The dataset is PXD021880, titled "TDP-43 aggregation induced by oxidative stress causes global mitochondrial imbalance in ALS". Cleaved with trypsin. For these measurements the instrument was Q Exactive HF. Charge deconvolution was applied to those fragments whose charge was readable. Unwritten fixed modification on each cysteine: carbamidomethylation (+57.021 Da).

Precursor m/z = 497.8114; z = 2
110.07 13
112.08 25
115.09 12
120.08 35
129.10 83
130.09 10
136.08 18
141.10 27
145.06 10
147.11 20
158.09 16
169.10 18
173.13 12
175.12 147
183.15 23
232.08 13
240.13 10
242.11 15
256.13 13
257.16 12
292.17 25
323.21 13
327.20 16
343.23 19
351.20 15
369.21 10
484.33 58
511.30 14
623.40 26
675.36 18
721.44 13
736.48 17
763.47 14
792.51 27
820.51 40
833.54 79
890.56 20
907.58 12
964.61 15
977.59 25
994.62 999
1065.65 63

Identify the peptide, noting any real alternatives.
SGPIRPIVR
Est. probability: 0.99

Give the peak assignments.
994.62 is precursor, 175.12 is y1, 833.54 is y7-17, 484.33 is y4, 820.51 is b8, 792.51 is a8, 623.40 is y5-17, 890.56 is y8-17, 736.48 is y6-17, 158.09 is y1-17, 242.11 is b3, 511.30 is b5, 721.44 is b7, 257.16 is y2-17, 907.58 is y8, 145.06 is b2

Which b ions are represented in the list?
b2, b3, b5, b7 and b8.